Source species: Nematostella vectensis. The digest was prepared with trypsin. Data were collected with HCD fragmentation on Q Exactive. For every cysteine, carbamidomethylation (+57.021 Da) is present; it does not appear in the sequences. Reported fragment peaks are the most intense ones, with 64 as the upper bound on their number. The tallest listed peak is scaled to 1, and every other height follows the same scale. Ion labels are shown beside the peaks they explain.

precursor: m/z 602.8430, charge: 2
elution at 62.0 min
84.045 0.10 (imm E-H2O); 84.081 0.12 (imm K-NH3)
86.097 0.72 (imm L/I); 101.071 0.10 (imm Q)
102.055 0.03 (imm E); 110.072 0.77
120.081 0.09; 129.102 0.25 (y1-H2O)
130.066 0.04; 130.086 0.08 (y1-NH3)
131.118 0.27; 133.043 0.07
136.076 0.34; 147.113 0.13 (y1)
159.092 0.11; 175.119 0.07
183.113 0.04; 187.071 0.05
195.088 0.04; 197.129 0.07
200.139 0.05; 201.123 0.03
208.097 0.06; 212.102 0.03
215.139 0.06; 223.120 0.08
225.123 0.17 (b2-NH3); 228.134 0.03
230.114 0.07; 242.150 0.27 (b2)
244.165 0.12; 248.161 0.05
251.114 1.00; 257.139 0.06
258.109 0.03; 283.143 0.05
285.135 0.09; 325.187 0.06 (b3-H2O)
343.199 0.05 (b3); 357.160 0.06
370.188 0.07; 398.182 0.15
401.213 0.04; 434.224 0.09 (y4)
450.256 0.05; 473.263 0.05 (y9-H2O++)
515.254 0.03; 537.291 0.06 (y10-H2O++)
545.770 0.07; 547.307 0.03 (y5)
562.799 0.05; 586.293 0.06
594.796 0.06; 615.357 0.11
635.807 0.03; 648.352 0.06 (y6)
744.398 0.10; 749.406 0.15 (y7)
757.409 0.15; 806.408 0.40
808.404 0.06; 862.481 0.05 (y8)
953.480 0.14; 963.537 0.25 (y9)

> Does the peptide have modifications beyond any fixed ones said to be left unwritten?
No reportable modification.

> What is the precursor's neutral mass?
In daltons, 1203.671, from (m/z − 1.00728) × 2.

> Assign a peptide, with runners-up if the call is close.
LQTLTTISAEK (99%)